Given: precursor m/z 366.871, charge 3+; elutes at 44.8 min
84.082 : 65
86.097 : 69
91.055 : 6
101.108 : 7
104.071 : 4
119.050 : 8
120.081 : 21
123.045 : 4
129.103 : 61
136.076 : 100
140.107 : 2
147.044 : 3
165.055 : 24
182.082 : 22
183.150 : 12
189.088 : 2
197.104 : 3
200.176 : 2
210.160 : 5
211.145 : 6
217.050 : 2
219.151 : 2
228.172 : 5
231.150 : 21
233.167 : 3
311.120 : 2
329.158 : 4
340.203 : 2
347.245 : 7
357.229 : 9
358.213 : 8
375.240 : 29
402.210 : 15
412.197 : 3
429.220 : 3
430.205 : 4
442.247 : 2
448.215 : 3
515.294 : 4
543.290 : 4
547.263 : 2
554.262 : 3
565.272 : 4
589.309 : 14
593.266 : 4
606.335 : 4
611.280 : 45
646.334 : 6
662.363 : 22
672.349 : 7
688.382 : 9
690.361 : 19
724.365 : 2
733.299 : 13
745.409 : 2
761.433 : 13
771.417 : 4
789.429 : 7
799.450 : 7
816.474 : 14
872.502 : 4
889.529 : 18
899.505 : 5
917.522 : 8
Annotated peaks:
* 182.08 = y1
* 554.26 = y4
* 611.28 = y5
* 724.37 = y6
* 228.17 = b2
* 375.24 = b3
* 816.47 = b7
* 917.52 = b8
* 593.27 = y5-H2O
* 210.16 = b2-H2O
* 211.15 = b2-NH3
* 357.23 = b3-H2O
* 358.21 = b3-NH3
* 799.45 = b7-NH3
* 899.51 = b8-H2O
* 101.11 = a1
* 200.18 = a2
* 347.25 = a3
* 889.53 = a8
* 329.16 = GRD internal
* 430.21 = GRDT internal
* 84.08 = immonium K-NH3
* 86.10 = immonium L/I
* 120.08 = immonium F
* 136.08 = immonium Y
Candidates, best first:
#1 KVFLGRDTY: 0.99
Modified residues: none; Chemical formula: C51H79N13O14; Theoretical neutral mass: 1097.5869 Da; Explained intensity: 59%; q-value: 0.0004; Source protein: Asparagine synthetase [glutamine-hydrolyzing] (ASNS, P08243); Precursor neutral mass: 1097.591 Da

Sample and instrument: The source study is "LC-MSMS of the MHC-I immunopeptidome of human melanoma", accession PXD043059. This one is from Homo sapiens. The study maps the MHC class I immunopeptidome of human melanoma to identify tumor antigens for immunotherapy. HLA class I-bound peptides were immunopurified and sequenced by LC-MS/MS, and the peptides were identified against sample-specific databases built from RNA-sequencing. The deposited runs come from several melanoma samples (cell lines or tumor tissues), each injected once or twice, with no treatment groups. Recorded for this sample: extract: MHC class I immunoprecipitated peptides. Data were acquired on peptides that had not been treated with a protease. The measurements were made on orbitrap.